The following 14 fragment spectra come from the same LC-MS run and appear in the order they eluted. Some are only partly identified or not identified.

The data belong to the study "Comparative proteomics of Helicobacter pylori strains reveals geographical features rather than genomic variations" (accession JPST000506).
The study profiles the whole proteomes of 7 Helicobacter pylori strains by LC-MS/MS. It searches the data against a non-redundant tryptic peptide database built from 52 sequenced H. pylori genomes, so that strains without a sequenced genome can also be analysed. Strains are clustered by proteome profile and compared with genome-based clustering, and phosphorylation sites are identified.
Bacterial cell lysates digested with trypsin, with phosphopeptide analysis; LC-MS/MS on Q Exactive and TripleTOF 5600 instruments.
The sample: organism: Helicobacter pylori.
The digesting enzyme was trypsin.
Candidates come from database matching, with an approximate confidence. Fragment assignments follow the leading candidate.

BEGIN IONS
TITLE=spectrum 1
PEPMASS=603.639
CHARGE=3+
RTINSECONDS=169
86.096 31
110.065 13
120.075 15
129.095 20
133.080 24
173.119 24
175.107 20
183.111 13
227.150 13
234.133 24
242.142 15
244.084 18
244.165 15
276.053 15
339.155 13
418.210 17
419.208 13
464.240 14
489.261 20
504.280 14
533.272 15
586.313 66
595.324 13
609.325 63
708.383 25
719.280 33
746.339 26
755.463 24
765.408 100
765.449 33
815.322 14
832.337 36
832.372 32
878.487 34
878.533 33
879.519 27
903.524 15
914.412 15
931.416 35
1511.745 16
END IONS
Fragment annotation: 609.33 -> y5+; 708.38 -> y6+; 765.41 -> y7+; 878.49 -> y8+; 719.28 -> b6+; 832.34 -> b7+; 931.42 -> b8+; 183.11 -> b2-H2O+; 815.32 -> b7-NH3+; 86.10 -> immonium L/I
Top hit: SLENC[Carbamidomethyl]DIVLGVFDLSK - probable
Bonds covered: 6 of 15

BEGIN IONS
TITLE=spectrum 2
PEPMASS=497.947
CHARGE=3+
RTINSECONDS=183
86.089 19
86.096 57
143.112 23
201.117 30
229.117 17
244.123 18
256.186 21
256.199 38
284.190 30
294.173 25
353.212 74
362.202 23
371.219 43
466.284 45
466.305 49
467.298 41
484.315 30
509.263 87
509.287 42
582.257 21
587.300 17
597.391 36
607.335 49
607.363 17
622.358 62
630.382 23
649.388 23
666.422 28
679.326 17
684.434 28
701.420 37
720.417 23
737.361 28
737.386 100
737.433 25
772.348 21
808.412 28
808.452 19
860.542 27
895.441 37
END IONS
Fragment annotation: 362.20 -> y3+; 509.26 -> y4+; 622.36 -> y5+; 737.39 -> y6+; 808.41 -> y7+; 895.44 -> y8+; 284.19 -> b2+; 484.32 -> b4+; 597.39 -> b5+; 684.43 -> b6+; 353.21 -> b3-H2O+; 466.31 -> b4-H2O+; 666.42 -> b6-H2O+; 256.20 -> a2+; 229.12 -> int. DL; 86.10 -> immonium L/I
Top hit: [Carbamidomethyl]-LISILSADLFNTK - likely

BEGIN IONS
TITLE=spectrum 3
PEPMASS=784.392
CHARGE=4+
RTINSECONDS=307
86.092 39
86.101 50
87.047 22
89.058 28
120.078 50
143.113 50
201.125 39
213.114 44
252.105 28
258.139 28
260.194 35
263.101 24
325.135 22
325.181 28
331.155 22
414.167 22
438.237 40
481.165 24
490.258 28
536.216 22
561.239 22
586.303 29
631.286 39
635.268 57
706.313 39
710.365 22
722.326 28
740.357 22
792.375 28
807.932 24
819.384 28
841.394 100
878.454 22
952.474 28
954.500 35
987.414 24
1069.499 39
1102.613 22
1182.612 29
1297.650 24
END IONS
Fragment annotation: 260.19 -> y2+; 490.26 -> y4+; 740.36 -> y6+; 841.39 -> y7+; 1069.50 -> y9+; 1182.61 -> y10+; 635.27 -> b5+; 706.31 -> b6+; 819.38 -> b7+; 722.33 -> y6-H2O+
Top hit: [Carbamidomethyl]-LSDFDAIASNHVSITPLNLDLTSYDDLK - unlikely; alternatively LSD[Carbamidomethyl]FDAIASNHVSITPLNLDLTSYDDLK - unlikely; alternatively LSDFD[Carbamidomethyl]AIASNHVSITPLNLDLTSYDDLK - unlikely
Too few site-determining ions to place the modification firmly.

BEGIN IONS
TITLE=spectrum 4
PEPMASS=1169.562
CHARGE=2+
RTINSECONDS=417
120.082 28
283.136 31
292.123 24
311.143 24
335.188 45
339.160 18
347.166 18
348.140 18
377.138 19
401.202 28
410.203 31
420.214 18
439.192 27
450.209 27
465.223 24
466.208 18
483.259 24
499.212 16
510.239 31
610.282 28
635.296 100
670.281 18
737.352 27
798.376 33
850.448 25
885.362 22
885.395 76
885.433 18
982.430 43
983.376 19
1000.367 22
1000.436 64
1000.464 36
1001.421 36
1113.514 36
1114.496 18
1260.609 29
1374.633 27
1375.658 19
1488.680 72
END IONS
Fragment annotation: 335.19 -> y3+; 635.30 -> y6+; 798.38 -> y7+; 885.40 -> y8+; 1000.44 -> y9+; 1113.51 -> y10+; 1374.63 -> y12+; 1488.68 -> y13+; 347.17 -> b4+; 510.24 -> b5+; 737.35 -> b7+; 850.45 -> b8+; 982.43 -> y9-H2O+; 983.38 -> y9-NH3+; 311.14 -> int. FY; 120.08 -> immonium F
Top hit: GAAFYQVINNFIN[Deamidated]SYGQDTSK - confident
Bonds covered: 11 of 20

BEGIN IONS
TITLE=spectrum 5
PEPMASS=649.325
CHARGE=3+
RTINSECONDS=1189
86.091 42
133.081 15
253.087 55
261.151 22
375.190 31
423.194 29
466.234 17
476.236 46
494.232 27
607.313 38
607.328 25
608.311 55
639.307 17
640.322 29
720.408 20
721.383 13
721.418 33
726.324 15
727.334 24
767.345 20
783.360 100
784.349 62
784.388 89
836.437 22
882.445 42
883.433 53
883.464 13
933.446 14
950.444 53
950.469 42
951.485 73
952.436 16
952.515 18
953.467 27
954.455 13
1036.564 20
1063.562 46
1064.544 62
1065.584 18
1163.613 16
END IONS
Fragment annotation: 261.15 -> y2+; 639.31 -> y5+; 783.36 -> y7+; 882.45 -> y8+; 423.19 -> b4+; 494.23 -> b5+; 607.31 -> b6+; 720.41 -> b7+; 950.47 -> b9+; 1063.56 -> b10+; 608.31 -> b6+ M+1; 721.42 -> b7+ M+1
Top hit: DHLGALIDDLVGSYTNNK via the M+1 peak - confident
Bonds covered: 9 of 17

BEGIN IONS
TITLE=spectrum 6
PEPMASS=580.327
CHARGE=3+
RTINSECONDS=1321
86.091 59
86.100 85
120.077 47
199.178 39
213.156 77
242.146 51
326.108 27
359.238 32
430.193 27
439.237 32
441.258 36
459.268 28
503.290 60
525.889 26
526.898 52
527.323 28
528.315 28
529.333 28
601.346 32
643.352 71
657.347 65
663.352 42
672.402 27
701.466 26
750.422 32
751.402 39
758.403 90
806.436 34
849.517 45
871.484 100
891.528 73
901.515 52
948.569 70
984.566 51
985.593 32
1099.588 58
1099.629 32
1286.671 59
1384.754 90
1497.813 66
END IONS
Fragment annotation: 528.32 -> y5+; 657.35 -> y6+; 758.40 -> y7+; 871.48 -> y8+; 984.57 -> y9+; 1099.59 -> y10+; 643.35 -> y11++; 1384.75 -> y12+; 1497.81 -> y13+; 242.15 -> b3+
Top hit: AGILVWDLITEVN[Ammonia-loss]GKK - likely

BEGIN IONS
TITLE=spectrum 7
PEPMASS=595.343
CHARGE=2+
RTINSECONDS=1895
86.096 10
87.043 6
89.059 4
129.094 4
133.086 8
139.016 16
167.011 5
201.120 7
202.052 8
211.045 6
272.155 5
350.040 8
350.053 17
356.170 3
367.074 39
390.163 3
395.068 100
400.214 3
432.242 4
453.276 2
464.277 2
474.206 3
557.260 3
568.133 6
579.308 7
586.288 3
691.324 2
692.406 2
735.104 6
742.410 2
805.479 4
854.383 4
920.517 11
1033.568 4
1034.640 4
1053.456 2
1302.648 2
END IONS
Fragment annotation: 579.31 -> y5+; 692.41 -> y6+; 805.48 -> y7+; 920.52 -> y8+; 86.10 -> immonium L/I
Top hit: GVLDLLN[Deamidated]FGLK - possible

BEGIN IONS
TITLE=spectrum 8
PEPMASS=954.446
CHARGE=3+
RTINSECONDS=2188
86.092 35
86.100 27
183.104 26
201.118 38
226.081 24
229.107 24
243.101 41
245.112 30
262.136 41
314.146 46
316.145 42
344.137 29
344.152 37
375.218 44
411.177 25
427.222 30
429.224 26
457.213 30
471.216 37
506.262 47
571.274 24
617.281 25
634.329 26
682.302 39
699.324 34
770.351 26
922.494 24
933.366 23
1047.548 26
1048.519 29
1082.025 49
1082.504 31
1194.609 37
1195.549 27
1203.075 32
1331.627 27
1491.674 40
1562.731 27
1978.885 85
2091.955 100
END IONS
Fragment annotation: 262.14 -> y2+; 375.22 -> y3+; 506.26 -> y4+; 634.33 -> y5+; 1331.63 -> y11+; 1491.67 -> y12+; 1562.73 -> y13+; 1978.89 -> y17+; 2091.96 -> y18+; 344.15 -> b3+; 571.27 -> b5+; 699.32 -> b6+; 245.11 -> y2-NH3+; 682.30 -> b6-NH3+; 1082.50 -> b10-NH3+; 316.15 -> a3+; 314.15 -> int. NQA
Top hit: IDN[Deamidated]LNQALSEAEAC[Carbamidomethyl]HFGNLEQMIDK - probable
Bonds covered: 12 of 24

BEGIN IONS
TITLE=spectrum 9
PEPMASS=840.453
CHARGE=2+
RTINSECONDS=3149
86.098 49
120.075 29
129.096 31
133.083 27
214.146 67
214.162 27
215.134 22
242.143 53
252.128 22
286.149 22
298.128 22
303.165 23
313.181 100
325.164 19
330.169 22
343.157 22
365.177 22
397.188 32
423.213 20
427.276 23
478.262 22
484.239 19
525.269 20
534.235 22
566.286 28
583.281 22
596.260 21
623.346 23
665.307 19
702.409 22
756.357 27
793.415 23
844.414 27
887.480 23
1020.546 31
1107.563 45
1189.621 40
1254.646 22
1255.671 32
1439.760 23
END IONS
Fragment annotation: 478.26 -> y4+; 793.42 -> y7+; 1020.55 -> y10+; 1107.56 -> y11+; 1254.65 -> y12+; 313.18 -> b3+; 86.10 -> immonium L/I
Top hit: [Carbamidomethyl]-ALALFSGGLDSLLSMK - unlikely

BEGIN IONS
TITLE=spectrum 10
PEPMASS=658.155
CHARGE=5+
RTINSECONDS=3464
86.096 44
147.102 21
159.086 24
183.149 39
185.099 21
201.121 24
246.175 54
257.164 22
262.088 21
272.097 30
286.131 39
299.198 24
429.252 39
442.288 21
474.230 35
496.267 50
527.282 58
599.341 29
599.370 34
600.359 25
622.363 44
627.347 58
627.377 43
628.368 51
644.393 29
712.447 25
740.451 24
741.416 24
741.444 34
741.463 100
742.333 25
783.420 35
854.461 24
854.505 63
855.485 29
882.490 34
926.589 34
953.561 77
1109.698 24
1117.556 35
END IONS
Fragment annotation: 246.18 -> y2+; 644.39 -> y6+; 741.44 -> y7+; 627.35 -> b6+; 740.45 -> b7+; 953.56 -> b10+; 627.38 -> y6-NH3+; 86.10 -> immonium L/I
Top hit: [Carbamidomethyl]-RSGGIVIGGVIAPIFFATC[Carbamidomethyl]EDSGALPIVADVK - unlikely

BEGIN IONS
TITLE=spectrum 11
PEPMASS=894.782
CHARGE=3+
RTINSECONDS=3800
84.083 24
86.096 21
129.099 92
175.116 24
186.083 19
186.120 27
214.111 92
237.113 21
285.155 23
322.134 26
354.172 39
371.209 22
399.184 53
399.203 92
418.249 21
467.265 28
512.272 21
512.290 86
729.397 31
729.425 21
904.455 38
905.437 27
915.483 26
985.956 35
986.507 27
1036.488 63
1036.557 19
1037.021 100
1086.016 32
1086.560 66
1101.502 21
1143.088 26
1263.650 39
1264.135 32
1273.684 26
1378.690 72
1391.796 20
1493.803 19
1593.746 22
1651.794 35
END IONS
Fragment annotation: 175.12 -> y1+; 418.25 -> y3+; 1378.69 -> y10+; 1651.79 -> y13+; 904.46 -> y15++; 985.96 -> y16++; 1036.49 -> y17++; 1086.02 -> y18++; 285.16 -> b3+; 399.20 -> b4+; 512.29 -> b5+; 1101.50 -> y8-NH3+; 186.12 -> a2+; 86.10 -> immonium L/I
Top hit: [Carbamidomethyl]-VGANLVTYGVGTDFLYNFFERSR - possible

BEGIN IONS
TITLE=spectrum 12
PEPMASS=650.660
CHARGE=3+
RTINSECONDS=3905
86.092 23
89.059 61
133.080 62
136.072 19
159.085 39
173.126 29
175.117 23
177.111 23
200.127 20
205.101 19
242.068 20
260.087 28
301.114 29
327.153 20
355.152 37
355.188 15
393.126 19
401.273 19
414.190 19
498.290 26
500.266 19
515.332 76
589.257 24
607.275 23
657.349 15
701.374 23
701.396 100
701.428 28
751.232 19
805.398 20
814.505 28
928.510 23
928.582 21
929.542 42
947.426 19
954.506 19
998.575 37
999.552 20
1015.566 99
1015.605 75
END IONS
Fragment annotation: 175.12 -> y1+; 515.33 -> y4+; 701.40 -> y5+; 814.51 -> y6+; 1015.57 -> y8+; 260.09 -> b3+; 607.28 -> b6+; 589.26 -> b6-H2O+
Top hit: N[Deamidated]GSIAYNDVSNLWNIIR - probable
Bonds covered: 7 of 16

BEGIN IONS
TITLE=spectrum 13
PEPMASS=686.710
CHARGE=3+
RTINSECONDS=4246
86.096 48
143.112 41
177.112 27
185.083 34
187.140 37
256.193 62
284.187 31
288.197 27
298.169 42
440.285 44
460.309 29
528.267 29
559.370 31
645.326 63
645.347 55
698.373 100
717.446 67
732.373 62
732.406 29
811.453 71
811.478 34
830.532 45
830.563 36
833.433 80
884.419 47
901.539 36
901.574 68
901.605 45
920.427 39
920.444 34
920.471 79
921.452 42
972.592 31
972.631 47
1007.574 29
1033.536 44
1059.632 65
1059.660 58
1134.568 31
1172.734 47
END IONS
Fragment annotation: 288.20 -> y2+; 645.35 -> y5+; 732.37 -> y6+; 833.43 -> y7+; 920.44 -> y8+; 1033.54 -> y9+; 1134.57 -> y10+; 440.29 -> b4+; 698.37 -> b6+; 811.45 -> b7+; 1007.57 -> b9-H2O+; 86.10 -> immonium L/I
Top hit: [Carbamidomethyl]-ILGVEEIITLSTSPMELR - likely

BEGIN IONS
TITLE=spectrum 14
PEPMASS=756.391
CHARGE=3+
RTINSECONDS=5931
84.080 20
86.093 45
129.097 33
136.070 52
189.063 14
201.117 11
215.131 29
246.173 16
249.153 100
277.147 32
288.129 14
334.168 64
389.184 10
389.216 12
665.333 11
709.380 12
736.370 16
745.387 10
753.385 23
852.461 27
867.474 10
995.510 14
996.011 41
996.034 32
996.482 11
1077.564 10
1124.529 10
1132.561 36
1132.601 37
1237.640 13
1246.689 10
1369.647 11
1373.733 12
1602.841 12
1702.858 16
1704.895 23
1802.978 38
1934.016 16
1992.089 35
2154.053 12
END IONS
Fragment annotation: 753.39 -> y6+; 995.51 -> y8+; 1132.60 -> y9+; 1373.73 -> y11+; 1702.86 -> y14+; 334.17 -> b3+; 665.33 -> b6+; 736.37 -> y6-NH3+; 84.08 -> immonium K-NH3; 86.09 -> immonium L/I
Top hit: LYGMVTLDQIHEIMQTFVK via the M+1 peak - possible; alternatively LYGMVTLDQ[Deamidated]IHEIMQTFVK - unlikely
The 1 Da shift has two readings: isotope or deamidation.